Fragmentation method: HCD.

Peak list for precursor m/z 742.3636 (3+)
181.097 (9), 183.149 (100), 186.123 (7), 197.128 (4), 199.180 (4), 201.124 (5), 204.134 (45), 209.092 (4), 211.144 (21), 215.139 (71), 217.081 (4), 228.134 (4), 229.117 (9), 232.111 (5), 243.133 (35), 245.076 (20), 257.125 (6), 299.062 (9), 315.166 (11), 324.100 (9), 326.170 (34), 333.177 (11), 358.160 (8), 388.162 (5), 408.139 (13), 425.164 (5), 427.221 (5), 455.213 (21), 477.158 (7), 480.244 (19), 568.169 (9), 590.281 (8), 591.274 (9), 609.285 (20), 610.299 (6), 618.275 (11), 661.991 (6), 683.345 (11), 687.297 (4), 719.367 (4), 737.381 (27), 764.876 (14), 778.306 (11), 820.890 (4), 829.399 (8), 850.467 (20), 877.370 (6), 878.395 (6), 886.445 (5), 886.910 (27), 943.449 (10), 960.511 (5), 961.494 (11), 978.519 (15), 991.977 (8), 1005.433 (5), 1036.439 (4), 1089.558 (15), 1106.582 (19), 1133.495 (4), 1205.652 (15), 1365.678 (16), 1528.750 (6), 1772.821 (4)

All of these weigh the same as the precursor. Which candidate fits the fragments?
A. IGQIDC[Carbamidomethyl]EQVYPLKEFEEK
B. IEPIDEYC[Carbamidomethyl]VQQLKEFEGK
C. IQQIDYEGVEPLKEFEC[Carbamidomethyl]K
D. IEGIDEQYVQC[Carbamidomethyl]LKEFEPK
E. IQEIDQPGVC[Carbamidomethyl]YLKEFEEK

Answer: B

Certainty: firm
Peak assignments: int. PI-CO at 183.149; y2-H2O at 186.123; int. ID-CO at 201.124; y2 at 204.134; int. PI at 211.144; a2 at 215.139; int. DE-CO at 217.081; int. VQ at 228.134; int. ID at 229.117; y4-NH3++ at 232.111; b2 at 243.133; int. DE at 245.076; int. QQ at 257.125; y3-H2O at 315.166; int. YC[Carbamidomethyl] at 324.100; int. PID at 326.170; y3 at 333.177; int. IDE at 358.160; int. C[Carbamidomethyl]VQ at 388.162; int. DEY at 408.139; int. EPID at 455.213; y4 at 480.244; int. DEYC[Carbamidomethyl] at 568.169; y5-H2O at 591.274; y5 at 609.285; int. PIDEY at 618.275; y11++ at 683.345; y6-H2O at 719.367; y6 at 737.381; y12++ at 764.876; int. PIDEYC[Carbamidomethyl] at 778.306; y13-NH3++ at 820.890; y13++ at 829.399; y7 at 850.467; y14-NH3++ at 878.395; y14++ at 886.910; y15++ at 943.449; y8-H2O at 960.511; y8-NH3 at 961.494; y8 at 978.519; y16++ at 991.977; y9-NH3 at 1089.558; y9 at 1106.582; y10 at 1205.652; y11 at 1365.678; y12 at 1528.750; y14 at 1772.821